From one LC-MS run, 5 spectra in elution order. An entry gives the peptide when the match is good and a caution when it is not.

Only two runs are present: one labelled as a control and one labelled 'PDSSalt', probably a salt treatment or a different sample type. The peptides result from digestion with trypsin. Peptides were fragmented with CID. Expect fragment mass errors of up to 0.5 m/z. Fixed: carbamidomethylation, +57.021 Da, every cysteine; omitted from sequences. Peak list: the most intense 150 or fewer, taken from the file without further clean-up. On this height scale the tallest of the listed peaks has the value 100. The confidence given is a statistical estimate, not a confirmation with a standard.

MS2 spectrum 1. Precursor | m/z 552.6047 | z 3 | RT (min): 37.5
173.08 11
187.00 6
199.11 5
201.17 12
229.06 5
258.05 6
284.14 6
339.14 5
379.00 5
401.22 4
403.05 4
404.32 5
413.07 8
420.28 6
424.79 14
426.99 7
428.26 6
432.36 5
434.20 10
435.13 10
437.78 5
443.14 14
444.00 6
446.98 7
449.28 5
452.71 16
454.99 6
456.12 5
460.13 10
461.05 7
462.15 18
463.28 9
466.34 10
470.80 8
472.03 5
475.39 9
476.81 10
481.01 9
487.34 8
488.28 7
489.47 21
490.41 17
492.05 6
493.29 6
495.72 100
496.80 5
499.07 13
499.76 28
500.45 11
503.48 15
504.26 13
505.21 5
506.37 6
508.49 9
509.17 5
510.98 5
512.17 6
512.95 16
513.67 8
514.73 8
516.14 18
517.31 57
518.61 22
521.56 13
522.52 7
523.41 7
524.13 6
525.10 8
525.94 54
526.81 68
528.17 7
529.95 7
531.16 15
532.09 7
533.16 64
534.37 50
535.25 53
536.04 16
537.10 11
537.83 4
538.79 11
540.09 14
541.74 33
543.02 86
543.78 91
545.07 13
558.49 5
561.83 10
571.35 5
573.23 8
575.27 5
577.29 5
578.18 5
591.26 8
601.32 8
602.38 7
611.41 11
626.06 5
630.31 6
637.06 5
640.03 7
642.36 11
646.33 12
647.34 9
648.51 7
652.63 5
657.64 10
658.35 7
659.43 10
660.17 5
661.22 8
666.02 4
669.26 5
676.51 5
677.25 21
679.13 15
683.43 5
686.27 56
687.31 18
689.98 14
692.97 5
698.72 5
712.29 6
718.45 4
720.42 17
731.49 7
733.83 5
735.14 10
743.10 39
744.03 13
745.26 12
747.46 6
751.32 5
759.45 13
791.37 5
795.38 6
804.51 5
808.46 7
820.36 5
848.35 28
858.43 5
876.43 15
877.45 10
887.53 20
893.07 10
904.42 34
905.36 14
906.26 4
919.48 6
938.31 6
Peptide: GLIGSNDHGDGVVVCR picked at isotope +1
Match probability: 0.30
Labelled peaks: 495.72 [y14+++]; 533.16 [y4]; 686.27 [y13++]; 743.10 [y14++]; 499.76 [y9++]; 611.41 [b13++]; 434.20 [y3]; 561.83 [b12++]; 284.14 [b3]; 428.26 [b5]

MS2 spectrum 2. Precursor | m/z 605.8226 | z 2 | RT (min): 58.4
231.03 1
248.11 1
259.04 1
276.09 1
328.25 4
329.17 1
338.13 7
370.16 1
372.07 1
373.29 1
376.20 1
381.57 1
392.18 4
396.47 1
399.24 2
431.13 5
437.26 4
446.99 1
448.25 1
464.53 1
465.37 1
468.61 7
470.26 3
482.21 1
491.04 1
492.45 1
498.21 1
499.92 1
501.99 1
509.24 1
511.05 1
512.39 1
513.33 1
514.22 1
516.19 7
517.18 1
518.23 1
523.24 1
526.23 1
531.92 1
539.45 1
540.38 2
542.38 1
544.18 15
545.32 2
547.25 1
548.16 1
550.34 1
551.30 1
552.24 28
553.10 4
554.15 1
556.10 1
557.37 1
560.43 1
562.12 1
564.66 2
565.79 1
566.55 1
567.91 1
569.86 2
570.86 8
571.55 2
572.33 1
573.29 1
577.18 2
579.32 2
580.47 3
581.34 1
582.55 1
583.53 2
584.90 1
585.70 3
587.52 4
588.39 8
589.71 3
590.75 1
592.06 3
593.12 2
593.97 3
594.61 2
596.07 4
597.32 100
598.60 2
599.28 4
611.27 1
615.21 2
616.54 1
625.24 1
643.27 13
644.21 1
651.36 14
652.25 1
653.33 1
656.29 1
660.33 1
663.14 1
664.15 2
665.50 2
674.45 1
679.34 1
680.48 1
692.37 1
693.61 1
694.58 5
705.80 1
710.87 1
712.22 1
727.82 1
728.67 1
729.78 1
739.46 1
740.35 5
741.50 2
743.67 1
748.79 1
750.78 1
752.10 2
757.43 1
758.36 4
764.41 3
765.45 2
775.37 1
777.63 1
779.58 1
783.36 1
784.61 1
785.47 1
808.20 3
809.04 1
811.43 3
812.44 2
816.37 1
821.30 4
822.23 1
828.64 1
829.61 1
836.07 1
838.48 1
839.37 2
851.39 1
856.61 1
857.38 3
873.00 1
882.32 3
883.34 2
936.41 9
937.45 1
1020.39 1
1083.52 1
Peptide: IEEPAAEAAPVL picked at isotope +1
Match probability: 0.90
Chemical formula: C54H88N12O19 | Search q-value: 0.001 | Residues whose order the peaks leave open: I1-A5, P10-L12
Labelled peaks: 740.35 [b7]; 328.25 [y3]; 599.28 [y6]; 811.43 [b8]; 882.32 [b9]; 470.26 [y5]; 540.38 [b5]; 399.24 [y4]; 741.50 [b7 isotope]; 812.44 [b8 isotope]

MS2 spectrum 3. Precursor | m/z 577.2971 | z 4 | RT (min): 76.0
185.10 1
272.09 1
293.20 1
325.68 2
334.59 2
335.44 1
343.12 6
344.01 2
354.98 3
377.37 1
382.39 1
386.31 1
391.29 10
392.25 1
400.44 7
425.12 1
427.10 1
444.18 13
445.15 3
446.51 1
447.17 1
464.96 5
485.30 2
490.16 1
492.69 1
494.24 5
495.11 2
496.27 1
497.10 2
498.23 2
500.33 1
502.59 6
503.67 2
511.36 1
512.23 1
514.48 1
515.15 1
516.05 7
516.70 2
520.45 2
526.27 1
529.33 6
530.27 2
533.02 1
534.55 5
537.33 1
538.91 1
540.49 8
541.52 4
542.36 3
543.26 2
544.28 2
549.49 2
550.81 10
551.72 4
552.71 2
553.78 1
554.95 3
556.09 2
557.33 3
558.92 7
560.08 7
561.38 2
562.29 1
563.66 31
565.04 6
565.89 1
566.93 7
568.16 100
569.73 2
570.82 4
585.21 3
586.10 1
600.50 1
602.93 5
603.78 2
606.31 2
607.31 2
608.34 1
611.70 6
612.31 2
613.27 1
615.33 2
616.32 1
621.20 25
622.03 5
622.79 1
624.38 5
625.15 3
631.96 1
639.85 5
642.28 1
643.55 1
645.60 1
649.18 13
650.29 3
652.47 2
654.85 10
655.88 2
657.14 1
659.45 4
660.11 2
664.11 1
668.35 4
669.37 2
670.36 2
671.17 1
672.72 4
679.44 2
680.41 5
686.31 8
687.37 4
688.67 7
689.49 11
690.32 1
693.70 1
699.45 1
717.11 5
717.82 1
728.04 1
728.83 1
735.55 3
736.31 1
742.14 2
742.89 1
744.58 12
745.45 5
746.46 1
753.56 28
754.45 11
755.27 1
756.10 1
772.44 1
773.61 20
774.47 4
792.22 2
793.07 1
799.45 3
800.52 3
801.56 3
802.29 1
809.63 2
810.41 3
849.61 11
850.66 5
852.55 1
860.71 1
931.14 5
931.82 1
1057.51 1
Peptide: RLDISTLEEFIHENYTAPR picked at isotope +2
Match probability: 0.99
Chemical formula: C102H158N28O33 | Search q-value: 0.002 | Residues whose order the peaks leave open: R1-S5, H12-N14, A17-R19
Labelled peaks: 568.16 [y14-H2O+++ or b5-NH3]; 753.56 [y12++]; 621.20 [b15+++]; 444.18 [y4]; 744.58 [y12-H2O++]; 849.61 [b14++]; 654.85 [b16+++]; 391.29 [b7-H2O++]; 550.81 [y9++]; 686.31 [b6]; 540.49 [y13+++]; 343.12 [y3]; 931.14 [b15++]; 624.38 [y10++]; 668.35 [b6-H2O]; 659.45 [b11++]; 687.37 [b6 isotope]; 445.15 [y4 isotope]; 799.45 [b7]; 585.21 [b5]; 586.10 [b5 isotope]

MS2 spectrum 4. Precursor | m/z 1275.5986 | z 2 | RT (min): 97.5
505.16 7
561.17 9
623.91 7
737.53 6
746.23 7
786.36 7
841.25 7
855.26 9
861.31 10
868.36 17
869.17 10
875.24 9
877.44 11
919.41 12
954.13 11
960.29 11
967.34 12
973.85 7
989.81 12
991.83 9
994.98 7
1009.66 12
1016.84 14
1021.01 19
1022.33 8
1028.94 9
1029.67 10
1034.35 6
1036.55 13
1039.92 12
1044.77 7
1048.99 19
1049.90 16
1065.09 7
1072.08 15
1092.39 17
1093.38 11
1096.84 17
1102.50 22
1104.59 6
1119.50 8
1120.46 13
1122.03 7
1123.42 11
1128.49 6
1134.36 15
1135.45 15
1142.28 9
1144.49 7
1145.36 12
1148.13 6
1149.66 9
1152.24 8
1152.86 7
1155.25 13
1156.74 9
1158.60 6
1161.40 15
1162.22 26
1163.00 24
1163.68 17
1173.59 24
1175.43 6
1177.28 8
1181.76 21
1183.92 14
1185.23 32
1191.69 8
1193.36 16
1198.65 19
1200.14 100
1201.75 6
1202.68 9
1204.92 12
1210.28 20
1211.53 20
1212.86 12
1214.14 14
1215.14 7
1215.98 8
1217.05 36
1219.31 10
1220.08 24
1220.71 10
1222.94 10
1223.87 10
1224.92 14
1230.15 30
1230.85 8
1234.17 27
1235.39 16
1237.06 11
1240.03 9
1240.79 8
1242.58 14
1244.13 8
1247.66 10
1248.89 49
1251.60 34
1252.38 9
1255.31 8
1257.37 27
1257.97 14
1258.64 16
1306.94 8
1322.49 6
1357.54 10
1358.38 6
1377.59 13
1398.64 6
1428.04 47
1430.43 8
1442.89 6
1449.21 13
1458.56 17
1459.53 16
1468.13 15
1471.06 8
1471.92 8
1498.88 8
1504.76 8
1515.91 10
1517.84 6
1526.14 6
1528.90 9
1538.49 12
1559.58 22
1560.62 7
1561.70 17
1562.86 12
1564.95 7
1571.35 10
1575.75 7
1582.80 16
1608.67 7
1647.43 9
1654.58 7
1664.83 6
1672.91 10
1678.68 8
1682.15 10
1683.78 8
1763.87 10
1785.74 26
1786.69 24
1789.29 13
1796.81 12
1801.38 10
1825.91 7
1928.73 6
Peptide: DSQNTFALLTTFNEVDM[Oxidation]TNLMK picked at isotope +1
Match probability: 0.50
Other possibilities: DSQNTFALLTTFNEVDMTNLM[Oxidation]K picked at isotope +1 0.40
The peaks do not settle the modification site.
Labelled peaks under the best match: 1785.74 [y15]; 1786.69 [y15 isotope]; 1559.58 [y13]; 1210.28 [y10]; 868.36 [y7]; 1458.56 [y12]; 1459.53 [y12 isotope]; 1582.80 [b14]; 1193.36 [y10-NH3]; 967.34 [y8]; 1796.81 [b16]; 877.44 [b8]; 869.17 [y7 isotope]; 1357.54 [y11]; 1654.58 [y14-H2O]; 505.16 [y4]; 746.23 [b7-H2O]; 1560.62 [y13 isotope]; 1664.83 [b15-NH3]; 1322.49 [b12-NH3]; 1358.38 [y11 isotope]; 1175.43 [b11-NH3]

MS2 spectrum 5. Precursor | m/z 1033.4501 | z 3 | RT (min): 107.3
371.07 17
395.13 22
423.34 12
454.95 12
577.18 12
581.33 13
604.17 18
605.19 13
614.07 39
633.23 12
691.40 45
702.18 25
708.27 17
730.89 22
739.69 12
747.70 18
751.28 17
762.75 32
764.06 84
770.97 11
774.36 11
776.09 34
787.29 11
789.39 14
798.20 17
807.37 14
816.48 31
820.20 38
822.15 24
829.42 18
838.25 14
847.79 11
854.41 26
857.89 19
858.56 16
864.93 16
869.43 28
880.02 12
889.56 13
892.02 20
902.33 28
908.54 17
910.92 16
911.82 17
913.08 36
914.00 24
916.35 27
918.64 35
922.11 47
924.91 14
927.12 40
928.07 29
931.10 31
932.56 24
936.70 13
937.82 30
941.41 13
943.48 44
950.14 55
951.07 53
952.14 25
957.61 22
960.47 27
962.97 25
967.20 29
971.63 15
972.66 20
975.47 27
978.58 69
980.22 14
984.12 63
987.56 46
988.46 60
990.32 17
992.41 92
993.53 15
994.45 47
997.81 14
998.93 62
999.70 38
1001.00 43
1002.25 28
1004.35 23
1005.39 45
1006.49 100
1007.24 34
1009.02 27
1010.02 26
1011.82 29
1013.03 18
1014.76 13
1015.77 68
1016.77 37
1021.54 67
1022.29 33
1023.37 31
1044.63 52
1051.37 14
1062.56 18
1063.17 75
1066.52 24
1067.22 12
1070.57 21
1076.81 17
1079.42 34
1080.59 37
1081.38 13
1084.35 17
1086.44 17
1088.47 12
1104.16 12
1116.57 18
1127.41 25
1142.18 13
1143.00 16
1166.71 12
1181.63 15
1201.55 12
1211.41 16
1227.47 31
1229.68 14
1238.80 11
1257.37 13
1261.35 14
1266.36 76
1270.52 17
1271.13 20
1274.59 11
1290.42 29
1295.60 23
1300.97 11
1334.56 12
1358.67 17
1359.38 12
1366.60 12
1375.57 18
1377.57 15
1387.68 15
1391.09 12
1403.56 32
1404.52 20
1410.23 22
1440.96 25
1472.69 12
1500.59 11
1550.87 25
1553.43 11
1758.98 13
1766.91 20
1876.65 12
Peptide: EGMGGGGGGGVDPFDIFSSFFGPSFGGGGGGSSR picked at isotope +1
Match probability: 0.90
Chemical formula: C135H189N37O46S | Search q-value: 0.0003 | Residues whose order the peaks leave open: E1-V11, D12-D15, S18-F20, P23-S24, G28-R34
Labelled peaks: 691.40 [y9]; 1001.00 [b21-H2O++]; 614.07 [y14++]; 1079.42 [y13]; 776.09 [b17++]; 1022.29 [y12]; 1403.56 [b16]; 816.48 [b11]; 1290.42 [b15]; 1404.52 [b16 isotope]; 1375.57 [b31++ or a16]; 1261.35 [b27++]; 838.25 [y10]; 936.70 [b20++]; 577.18 [y7]; 774.36 [y17++]; 847.79 [y18++]